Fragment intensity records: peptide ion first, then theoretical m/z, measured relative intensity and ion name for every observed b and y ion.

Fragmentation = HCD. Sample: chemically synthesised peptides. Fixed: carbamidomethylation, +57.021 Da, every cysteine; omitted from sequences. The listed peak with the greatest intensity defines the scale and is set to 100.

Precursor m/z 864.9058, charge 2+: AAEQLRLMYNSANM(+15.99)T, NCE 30
143.08 17 b_2+
267.10 64 y_2+
272.12 11 b_3+
381.14 54 y_3+
400.18 14 b_4+
452.18 8 y_4+
513.27 7 b_5+
595.80 11 b_10++
639.32 12 b_11++
669.37 41 b_6+
731.86 8 b_13++
782.45 29 b_7+
805.38 30 b_14++
816.32 7 y_7+
913.49 100 b_8+
1076.56 73 b_9+
1190.60 62 b_10+
1277.63 41 b_11+
1348.67 67 b_12+
1462.71 45 b_13+

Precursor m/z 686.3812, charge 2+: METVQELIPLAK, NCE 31
147.11 4 y_1+
218.15 11 y_2+
261.09 31 b_2+
331.23 3 y_3+
362.14 24 b_3+
428.29 100 y_4+
456.28 3 y_8++
461.21 2 b_4+
541.37 12 y_5+
589.27 1 b_5+
654.45 11 y_6+
718.31 2 b_6+
783.50 19 y_7+
831.39 2 b_7+
911.56 25 y_8+
1010.62 8 y_9+
1111.67 12 y_10+
1240.71 2 y_11+

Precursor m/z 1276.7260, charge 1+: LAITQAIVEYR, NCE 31
175.12 38 y_1+
185.13 5 b_2+
298.21 4 b_3+
338.18 100 y_2+
399.26 5 b_4+
467.22 6 y_3+
527.32 12 b_5+
566.29 9 y_4+
598.36 59 b_6+
711.44 23 b_7+
750.41 7 y_6+
810.51 11 b_8+
878.47 7 y_7+
939.55 9 b_9+
979.52 4 y_8+
1102.61 5 b_10+

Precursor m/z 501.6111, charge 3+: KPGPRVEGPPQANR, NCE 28
175.12 1 y_1+
226.15 2 b_2+
341.69 3 y_6++
382.72 1 b_7++
411.24 1 b_8++
459.76 3 b_9++
585.31 7 y_5+
610.83 2 y_11++
639.34 16 y_12++
664.86 1 b_13++
687.87 100 y_13++
739.38 2 y_7+
821.46 1 b_8+

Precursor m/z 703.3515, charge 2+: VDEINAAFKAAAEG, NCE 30
205.08 7 y_2+
215.10 57 b_2+
276.12 10 y_3+
344.15 100 b_3+
418.19 2 y_5+
457.23 9 b_4+
530.28 2 b_10++
546.29 19 y_6+
571.27 5 b_5+
642.31 9 b_6+
693.36 24 y_7+
713.35 5 b_7+
764.39 28 y_8+
835.43 16 y_9+
860.41 5 b_8+
949.47 44 y_10+
988.51 2 b_9+
1059.55 7 b_10+
1062.56 8 y_11+
1130.58 9 b_11+
1191.60 3 y_12+
1201.62 4 b_12+
1306.63 3 y_13+

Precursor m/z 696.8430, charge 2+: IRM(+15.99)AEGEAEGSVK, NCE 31
147.11 100 y_1+
246.18 50 y_2+
390.23 50 y_4+
437.71 25 b_8++
502.23 25 b_9++
519.28 12 y_5+
530.74 12 b_10++
590.31 25 y_6+
617.31 25 b_5+
776.38 25 y_8+
803.37 38 b_7+
874.41 25 b_8+
1003.45 38 b_9+
1060.47 12 b_10+
1147.50 38 b_11+
1246.57 50 b_12+

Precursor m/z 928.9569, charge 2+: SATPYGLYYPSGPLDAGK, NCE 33
147.11 2 y_1+
159.08 7 b_2+
204.13 6 y_2+
260.12 6 b_3+
275.17 9 y_3+
390.20 6 y_4+
577.26 2 b_6+
600.34 11 y_6+
657.36 15 y_7+
690.35 3 b_7+
744.39 8 y_8+
799.40 7 y_15++
841.44 100 y_9+
849.92 1 y_16++
853.41 2 b_8+
1004.50 35 y_10+
1167.57 24 y_11+
1280.65 5 y_12+
1337.67 12 y_13+
1500.74 3 y_14+
1597.79 3 y_15+

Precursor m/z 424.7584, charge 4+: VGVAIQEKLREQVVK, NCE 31
157.10 52 b_2+
173.13 1 y_3++
256.17 3 b_3+
327.20 2 b_4+
379.73 3 y_6++
419.58 6 y_10+++
436.27 5 y_7++
457.28 25 y_11+++
480.96 35 y_12+++
500.32 20 y_8++
513.98 8 y_13+++
532.99 12 y_14+++
564.84 31 y_9++
612.36 5 b_11++
628.87 69 y_10++
685.41 55 y_11++
720.93 100 y_12++
725.92 1 b_13++
758.45 17 y_6+
871.54 20 y_7+
999.63 8 y_8+
1128.67 6 y_9+
1256.73 1 y_10+

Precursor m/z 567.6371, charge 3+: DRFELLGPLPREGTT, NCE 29
120.07 10 y_1+
221.11 1 y_2+
272.14 1 b_2+
330.67 9 y_6++
331.17 4 b_5++
387.21 1 y_7++
387.71 2 b_6++
416.22 7 b_7++
435.74 21 y_8++
464.25 9 y_9++
464.75 7 b_8++
548.25 16 b_4+
563.28 2 y_5+
660.33 100 y_6+
661.33 66 b_5+
740.90 2 b_13++
773.42 8 y_7+
774.41 22 b_6+
791.42 6 b_14++
831.44 46 b_7+
870.47 16 y_8+
927.49 16 y_9+
928.49 6 b_8+
1041.57 2 b_9+

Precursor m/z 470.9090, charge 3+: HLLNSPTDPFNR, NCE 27
175.12 8 y_1+
251.15 16 b_2+
267.15 28 y_4++
289.16 3 y_2+
324.66 3 y_5++
364.23 4 b_3+
382.21 3 b_7++
423.71 10 y_7++
436.23 10 y_3+
478.28 13 b_4+
533.28 100 y_4+
565.31 34 b_5+
648.31 14 y_5+
749.36 11 y_6+
846.41 3 y_7+
878.44 4 b_8+